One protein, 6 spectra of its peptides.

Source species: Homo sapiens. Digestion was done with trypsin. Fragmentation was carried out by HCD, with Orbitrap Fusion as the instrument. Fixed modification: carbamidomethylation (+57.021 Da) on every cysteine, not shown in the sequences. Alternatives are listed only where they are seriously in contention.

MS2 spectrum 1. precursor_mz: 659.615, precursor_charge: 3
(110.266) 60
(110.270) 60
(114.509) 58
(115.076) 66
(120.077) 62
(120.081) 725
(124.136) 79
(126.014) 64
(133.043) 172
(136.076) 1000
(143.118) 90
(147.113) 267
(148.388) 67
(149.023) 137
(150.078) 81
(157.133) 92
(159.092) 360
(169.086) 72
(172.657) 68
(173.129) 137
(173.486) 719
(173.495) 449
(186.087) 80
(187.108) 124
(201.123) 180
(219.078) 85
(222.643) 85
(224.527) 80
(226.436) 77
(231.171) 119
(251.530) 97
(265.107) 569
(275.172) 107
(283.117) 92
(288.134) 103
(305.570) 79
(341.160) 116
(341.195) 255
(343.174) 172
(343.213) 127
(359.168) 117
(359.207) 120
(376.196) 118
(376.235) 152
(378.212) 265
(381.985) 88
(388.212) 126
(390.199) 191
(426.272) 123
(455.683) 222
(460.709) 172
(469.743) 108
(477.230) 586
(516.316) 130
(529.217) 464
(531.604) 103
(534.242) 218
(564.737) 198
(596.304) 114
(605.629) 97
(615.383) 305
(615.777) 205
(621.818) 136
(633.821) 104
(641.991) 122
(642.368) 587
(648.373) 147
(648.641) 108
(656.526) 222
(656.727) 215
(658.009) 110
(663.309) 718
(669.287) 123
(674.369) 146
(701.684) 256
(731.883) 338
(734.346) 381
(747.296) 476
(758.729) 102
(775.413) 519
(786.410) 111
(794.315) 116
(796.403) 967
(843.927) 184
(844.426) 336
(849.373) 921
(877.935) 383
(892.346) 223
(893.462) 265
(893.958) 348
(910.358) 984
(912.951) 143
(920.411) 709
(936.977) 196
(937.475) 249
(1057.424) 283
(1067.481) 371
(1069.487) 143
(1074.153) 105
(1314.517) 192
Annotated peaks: imm. F 120.081, imm. Y 136.076, y1 147.113, imm. W 159.092, y2 275.172, b2 288.134, y3 390.199, y8(2+) 460.709, y4 477.230, y9(2+) 534.242, y10(2+) 615.777, y5 663.309, y6 734.346, b7 747.296, y7 849.373, b8-H2O 892.346, b8 910.358, y8 920.411, b9 1057.424, y9 1067.481, b12 1314.517
First choice: WTDGDTAYFADAWSDQK
Estimated confidence: near certain, 99%
Next best: none in contention

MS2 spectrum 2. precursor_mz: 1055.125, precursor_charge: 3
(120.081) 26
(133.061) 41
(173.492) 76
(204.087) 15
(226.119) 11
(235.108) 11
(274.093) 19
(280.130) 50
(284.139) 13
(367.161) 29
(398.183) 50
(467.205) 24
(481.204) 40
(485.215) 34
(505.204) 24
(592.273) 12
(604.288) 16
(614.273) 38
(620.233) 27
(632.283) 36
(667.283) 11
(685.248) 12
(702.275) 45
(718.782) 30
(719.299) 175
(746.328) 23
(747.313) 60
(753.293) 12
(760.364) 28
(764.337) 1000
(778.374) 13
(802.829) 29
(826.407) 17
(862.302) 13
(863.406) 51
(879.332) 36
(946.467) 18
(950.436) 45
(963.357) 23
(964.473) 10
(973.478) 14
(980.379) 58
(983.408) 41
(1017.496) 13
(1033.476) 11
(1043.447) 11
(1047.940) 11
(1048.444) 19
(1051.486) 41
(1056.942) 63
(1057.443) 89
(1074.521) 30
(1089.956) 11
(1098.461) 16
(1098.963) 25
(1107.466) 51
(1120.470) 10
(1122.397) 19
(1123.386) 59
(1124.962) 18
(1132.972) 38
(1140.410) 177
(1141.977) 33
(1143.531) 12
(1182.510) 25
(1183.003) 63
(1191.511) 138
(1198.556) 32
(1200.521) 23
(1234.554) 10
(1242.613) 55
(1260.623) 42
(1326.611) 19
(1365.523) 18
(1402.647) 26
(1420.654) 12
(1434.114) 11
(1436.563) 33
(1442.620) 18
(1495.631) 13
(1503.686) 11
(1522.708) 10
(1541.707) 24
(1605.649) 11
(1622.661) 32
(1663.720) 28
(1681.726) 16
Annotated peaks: imm. F 120.081, y1 133.061, internal-PQ 226.119, internal-SF 235.108, y2 280.130, internal-PW 284.139, y3 367.161, internal-PWN 398.183, y4 481.204, internal-PWNS 485.215, b4 505.204, b5 620.233, internal-PWNSF 632.283, y5 667.283, b6-NH3 702.275, b6 719.299, y6-H2O 746.328, y6-NH3 747.313, y6 764.337, b7-NH3 862.302, y7 863.406, b7 879.332, y8 950.436, b8-NH3 963.357, b8 980.379, y9-H2O 1033.476, y9 1051.486, b9-H2O 1122.397, b9-NH3 1123.386, b9 1140.410, y10 1198.556, y11 1326.611, b11 1365.523, b12 1436.563, y13 1541.707, b14 1622.661
First choice: FNNEDVCTCPQASVSQQFTSVPWNSFN
Estimated confidence: near certain, 99%
Next best: none in contention

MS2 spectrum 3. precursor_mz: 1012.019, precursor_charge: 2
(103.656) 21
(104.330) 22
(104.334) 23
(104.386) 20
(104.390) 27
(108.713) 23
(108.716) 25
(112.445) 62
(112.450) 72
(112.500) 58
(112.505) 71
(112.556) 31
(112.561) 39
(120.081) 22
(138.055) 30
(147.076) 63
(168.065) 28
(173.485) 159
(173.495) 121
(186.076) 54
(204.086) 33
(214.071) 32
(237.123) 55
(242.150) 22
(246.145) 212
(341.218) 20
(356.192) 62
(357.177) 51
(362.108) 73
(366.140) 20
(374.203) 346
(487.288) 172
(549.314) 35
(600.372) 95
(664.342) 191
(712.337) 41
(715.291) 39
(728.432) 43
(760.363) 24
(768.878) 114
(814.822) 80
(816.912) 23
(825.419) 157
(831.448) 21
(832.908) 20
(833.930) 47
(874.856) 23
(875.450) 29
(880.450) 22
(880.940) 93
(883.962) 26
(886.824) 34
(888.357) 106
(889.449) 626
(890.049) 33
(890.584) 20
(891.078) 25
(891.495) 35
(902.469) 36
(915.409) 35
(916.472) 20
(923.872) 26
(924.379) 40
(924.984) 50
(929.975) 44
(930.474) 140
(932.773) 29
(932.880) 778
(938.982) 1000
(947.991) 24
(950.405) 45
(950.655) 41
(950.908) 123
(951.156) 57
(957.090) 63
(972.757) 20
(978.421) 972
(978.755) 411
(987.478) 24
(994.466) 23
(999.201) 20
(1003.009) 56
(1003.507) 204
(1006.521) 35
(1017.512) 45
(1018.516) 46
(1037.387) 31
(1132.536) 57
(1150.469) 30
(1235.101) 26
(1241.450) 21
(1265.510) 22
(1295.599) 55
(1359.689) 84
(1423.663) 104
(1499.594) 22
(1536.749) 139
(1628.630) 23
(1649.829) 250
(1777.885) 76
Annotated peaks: y1 147.076, internal-QI 242.150, y2 246.145, internal-LQV 341.218, y3-H2O 356.192, y3-NH3 357.177, y3 374.203, y4 487.288, b5 549.314, y5 600.372, b6 664.342, b12(2+) 712.337, y6 728.432, b13-NH3(2+) 760.363, b13(2+) 768.878, b14-NH3(2+) 816.912, b14(2+) 825.419, b15-H2O(2+) 880.450, b15-NH3(2+) 880.940, b8 889.449, y7 891.495, b16-H2O(2+) 929.975, b16-NH3(2+) 930.474, b16(2+) 938.982, precursor-H2O(2+) 1003.009, precursor-NH3(2+) 1003.507, y8 1006.521, b9 1017.512, b9 13C 1018.516, b10 1132.536, b11 1295.599, y11 1359.689, b12 1423.663, b13 1536.749, b14 1649.829, b15 1777.885
First choice: GQIHLDPQQDYQLLQVQ
Estimated confidence: near certain, 99%
Next best: none in contention

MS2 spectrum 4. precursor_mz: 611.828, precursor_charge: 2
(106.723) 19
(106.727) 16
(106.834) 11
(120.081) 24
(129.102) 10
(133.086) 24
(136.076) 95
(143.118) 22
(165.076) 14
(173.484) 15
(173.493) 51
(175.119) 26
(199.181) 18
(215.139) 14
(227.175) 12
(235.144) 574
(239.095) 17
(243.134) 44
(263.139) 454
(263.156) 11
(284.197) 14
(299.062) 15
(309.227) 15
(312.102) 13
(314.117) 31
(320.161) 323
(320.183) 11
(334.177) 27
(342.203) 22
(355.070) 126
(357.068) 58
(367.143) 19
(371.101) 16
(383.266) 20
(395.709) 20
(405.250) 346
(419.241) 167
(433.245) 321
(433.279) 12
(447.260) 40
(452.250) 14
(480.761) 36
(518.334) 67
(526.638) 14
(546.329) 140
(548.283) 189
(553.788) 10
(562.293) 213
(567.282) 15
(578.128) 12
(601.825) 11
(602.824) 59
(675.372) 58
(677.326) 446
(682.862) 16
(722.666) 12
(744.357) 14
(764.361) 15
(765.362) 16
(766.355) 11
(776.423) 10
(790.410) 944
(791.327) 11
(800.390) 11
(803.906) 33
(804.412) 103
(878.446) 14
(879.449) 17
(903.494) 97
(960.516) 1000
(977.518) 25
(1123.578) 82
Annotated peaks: imm. F 120.081, imm. Y 136.076, y1 175.119, internal-IL-CO 199.181, internal-LE-CO 215.139, internal-IL 227.175, a2 235.144, internal-LE 243.134, b2 263.139, internal-GIL 284.197, b3 320.161, internal-YGI 334.177, y6(2+) 395.709, a4 405.250, y3 419.241, b4 433.245, internal-YGIL 447.260, y7(2+) 452.250, y8(2+) 480.761, a5 518.334, b5 546.329, y4 548.283, y9(2+) 562.293, precursor-H2O(2+) 602.824, b6 675.372, y5 677.326, a7 776.423, y6 790.410, b7 804.412, y7 903.494, y8 960.516, y9 1123.578
First choice: VYGILEEPFR
Estimated confidence: near certain, 99%
Next best: none in contention

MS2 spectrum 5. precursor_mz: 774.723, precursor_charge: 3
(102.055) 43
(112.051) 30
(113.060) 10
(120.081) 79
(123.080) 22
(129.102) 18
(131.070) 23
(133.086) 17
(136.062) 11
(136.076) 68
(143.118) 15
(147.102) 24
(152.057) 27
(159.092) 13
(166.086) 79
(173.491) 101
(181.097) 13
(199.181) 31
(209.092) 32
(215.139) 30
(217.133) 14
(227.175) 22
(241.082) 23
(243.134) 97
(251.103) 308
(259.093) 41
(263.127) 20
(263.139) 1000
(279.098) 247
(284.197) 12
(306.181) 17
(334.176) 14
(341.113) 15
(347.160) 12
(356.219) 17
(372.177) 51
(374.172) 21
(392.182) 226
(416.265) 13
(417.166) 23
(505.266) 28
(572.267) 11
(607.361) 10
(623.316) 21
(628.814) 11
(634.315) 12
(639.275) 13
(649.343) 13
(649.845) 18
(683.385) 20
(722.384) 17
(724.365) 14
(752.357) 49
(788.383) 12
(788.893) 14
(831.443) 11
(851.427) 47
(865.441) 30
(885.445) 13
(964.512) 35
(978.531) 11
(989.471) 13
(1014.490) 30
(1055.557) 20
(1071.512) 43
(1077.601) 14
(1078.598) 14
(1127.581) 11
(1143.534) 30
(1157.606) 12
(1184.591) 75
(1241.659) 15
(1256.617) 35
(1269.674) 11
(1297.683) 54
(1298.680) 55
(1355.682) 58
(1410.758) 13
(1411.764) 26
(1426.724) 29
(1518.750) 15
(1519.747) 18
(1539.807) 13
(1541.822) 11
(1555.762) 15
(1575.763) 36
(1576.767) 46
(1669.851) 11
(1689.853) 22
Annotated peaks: imm. E 102.055, imm. F 120.081, imm. Y 136.076, y1 166.086, internal-LI-CO 199.181, internal-IE-CO 215.139, internal-LI 227.175, internal-EE-H2O 241.082, internal-IE 243.134, a2 251.103, internal-EE 259.093, y2 263.139, b2 279.098, internal-GIL 284.197, internal-YGI 334.176, internal-LIE 356.219, internal-LEE 372.177, b3-H2O 374.172, b3 392.182, b4 505.266, b10(2+) 572.267, b11(2+) 628.814, b5 634.315, y11-H2O(2+) 649.845, b14(2+) 788.383, b10 1143.534, b11 1256.617, y11-H2O 1298.680, b12 1355.682, b13 1518.750, b13 13C 1519.747, b14 1575.763, b14 13C 1576.767
First choice: DYLIEDGTVHLVYGILEEPF
Estimated confidence: near certain, 99%
Next best: none in contention

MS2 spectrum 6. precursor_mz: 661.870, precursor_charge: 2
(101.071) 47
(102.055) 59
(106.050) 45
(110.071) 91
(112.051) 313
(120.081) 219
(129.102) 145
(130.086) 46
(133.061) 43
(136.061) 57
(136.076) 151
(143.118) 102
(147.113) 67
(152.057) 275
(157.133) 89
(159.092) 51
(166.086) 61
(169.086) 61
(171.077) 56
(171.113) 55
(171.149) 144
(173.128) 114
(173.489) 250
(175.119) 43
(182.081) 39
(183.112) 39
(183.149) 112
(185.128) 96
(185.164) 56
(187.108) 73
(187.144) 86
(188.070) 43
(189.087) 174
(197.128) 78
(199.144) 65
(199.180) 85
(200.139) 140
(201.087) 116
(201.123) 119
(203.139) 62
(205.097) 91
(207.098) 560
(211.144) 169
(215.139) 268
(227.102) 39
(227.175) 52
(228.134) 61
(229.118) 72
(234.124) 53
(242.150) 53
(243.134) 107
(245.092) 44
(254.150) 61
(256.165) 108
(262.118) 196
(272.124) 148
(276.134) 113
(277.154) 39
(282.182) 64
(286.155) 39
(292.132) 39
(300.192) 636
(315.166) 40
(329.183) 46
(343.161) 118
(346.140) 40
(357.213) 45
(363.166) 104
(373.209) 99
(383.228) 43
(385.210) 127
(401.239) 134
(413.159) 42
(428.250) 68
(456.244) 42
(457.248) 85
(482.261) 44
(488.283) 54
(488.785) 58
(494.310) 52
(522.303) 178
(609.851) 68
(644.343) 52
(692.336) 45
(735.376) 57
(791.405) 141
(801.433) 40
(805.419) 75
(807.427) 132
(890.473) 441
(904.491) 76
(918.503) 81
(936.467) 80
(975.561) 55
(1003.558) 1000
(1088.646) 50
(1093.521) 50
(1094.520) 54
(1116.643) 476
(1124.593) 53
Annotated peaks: y1 106.050, imm. H 110.071, a2 171.149, y2-H2O 189.087, b2 199.144, y2 207.098, internal-GDV 272.124, internal-GDVL 385.210, internal-PGDVL 482.261, a5 494.310, b5 522.303, b8 791.405, y8 801.433, b9 890.473, a10 975.561, b10 1003.558, a11 1088.646, b11 1116.643, y11 1124.593
First choice: VVSVHPGDVLITS
Estimated confidence: near certain, 99%
Next best: none in contention

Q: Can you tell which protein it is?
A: Dopamine beta-hydroxylase (DBH, P09172).

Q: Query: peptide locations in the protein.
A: WTDGDTAYFADAWSDQK (104-120), GQIHLDPQQDYQLLQVQ (121-137), DYLIEDGTVHLVYGILEEPF (158-177), VYGILEEPFR (169-178), VVSVHPGDVLITS (453-465), FNNEDVCTCPQASVSQQFTSVPWNSFN (522-548).

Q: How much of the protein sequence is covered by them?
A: The peptides cover 95 of the 617 residues, i.e. 15%.